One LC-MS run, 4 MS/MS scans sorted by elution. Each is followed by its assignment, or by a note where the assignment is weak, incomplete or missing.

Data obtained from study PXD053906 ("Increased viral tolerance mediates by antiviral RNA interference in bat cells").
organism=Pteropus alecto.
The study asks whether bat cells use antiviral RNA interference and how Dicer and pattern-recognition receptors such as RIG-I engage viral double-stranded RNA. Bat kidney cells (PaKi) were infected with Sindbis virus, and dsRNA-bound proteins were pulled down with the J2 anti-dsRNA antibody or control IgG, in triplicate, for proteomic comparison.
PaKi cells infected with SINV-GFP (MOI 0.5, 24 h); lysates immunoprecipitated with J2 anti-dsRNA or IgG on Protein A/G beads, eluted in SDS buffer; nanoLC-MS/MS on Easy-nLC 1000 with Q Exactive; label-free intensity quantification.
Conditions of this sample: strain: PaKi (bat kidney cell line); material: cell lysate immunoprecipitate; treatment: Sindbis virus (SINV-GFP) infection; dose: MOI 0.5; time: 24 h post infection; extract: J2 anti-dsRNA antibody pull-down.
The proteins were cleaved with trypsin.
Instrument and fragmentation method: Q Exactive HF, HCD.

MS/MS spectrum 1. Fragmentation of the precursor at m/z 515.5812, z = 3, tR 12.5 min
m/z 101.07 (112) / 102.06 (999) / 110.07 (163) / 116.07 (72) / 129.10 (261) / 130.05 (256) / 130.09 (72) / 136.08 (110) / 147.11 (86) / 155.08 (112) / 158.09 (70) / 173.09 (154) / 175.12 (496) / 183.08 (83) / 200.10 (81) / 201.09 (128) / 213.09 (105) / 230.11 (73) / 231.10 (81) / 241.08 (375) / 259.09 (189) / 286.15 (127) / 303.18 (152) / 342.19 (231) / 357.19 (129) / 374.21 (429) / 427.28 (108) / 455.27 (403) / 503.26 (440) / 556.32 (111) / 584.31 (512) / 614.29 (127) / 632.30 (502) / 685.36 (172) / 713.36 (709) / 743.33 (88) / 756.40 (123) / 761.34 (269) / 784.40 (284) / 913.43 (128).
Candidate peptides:
#1 [+57.0215]-RQLEEAEEEAQR | 0.70
Assignments:
101.07 immonium Q
102.06 immonium E
158.09 y1-17
173.09 int EA-28
175.12 y1
183.08 int EA-18
200.10 int AQ
201.09 int EA
231.10 int EE-28
241.08 int EE-18
259.09 int EE
286.15 y2-17
303.18 y2
342.19 b2
357.19 b5^2+
374.21 y3
427.28 a3
455.27 b3
503.26 y4
556.32 a4
584.31 b4
614.29 y5-18
632.30 y5
685.36 a5
713.36 b5
743.33 y6-18
756.40 a6
761.34 y6
784.40 b6
913.43 b7

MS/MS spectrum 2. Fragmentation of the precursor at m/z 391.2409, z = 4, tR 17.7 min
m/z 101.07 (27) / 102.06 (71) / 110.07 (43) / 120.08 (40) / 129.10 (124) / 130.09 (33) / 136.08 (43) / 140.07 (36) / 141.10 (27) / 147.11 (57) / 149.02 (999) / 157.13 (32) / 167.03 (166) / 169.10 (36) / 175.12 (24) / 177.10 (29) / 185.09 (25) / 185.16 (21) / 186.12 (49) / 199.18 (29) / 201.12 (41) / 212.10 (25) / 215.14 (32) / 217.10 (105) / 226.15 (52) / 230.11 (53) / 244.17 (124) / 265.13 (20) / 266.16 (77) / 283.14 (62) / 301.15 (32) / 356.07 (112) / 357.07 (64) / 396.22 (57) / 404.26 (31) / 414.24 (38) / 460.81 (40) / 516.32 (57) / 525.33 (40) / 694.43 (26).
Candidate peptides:
#1 QTALVELLKH[+57.0215]KPK | 0.45
#2 QTALVELLK[+57.0215]HKPK | 0.15
#3 QTALVELLKHK[+57.0215]PK | 0.15
The doubt is over which residue is modified.
Assignments for the leading candidate:
101.07 a1
102.06 immonium E
110.07 immonium H
129.10 y1-18
130.09 y1-17
147.11 y1
212.10 b2-18
226.15 y2-18
230.11 b2
244.17 y2
283.14 b3-18
301.15 b3
396.22 b4-18
404.26 y6^2+
414.24 b4
460.81 y7^2+
516.32 y8-18^2+
525.33 y8^2+
694.43 y5

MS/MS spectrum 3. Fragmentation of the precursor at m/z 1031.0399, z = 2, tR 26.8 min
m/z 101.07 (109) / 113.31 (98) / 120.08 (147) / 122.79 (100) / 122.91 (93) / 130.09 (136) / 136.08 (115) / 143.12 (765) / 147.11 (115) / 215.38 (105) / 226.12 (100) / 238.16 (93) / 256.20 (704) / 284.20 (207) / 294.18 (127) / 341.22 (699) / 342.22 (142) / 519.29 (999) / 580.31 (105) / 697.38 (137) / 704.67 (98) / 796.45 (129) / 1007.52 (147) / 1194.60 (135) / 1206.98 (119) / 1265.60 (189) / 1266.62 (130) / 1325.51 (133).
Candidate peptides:
#1 [+57.0215]-IIGLDQVAGMSDTALPGAFK | 0.40
Assignments:
101.07 immonium Q
120.08 immonium F
130.09 y1-17
143.12 a1
147.11 y1
226.12 int PGA
256.20 a2
284.20 b2
294.18 y2
341.22 b3
519.29 y5
697.38 b6
796.45 b7
1194.60 y12
1265.60 y13

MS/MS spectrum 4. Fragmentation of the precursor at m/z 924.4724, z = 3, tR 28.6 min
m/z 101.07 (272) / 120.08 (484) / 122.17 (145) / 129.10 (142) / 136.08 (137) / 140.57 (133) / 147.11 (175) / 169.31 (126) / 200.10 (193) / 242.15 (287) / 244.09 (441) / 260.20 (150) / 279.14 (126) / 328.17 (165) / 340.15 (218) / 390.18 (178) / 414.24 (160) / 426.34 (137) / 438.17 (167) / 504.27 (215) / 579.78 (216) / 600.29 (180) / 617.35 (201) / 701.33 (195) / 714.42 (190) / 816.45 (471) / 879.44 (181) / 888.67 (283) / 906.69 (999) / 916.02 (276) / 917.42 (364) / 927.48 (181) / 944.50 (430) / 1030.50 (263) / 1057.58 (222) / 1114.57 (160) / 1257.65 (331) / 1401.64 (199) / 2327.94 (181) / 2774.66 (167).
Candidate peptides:
#1 [+57.0215]-KLDGETTDLQDQIAELQAQIDELK | 0.35
#2 KLDGE[+57.0215]TTDLQDQIAELQAQIDELK | 0.20
#3 KLD[+57.0215]GETTDLQDQIAELQAQIDELK | 0.15
The doubt is over which residue is modified.
Assignments for the leading candidate:
101.07 immonium Q
129.10 y1-18
147.11 y1
200.10 int QA
242.15 int LQ
244.09 int QD
260.20 y2
414.24 b3
504.27 y4
579.78 b10^2+
600.29 b5
617.35 y5
701.33 b6
816.45 y7
917.42 b8
927.48 y8-17
944.50 y8
1030.50 b9
1057.58 y9
1257.65 y11
1401.64 b12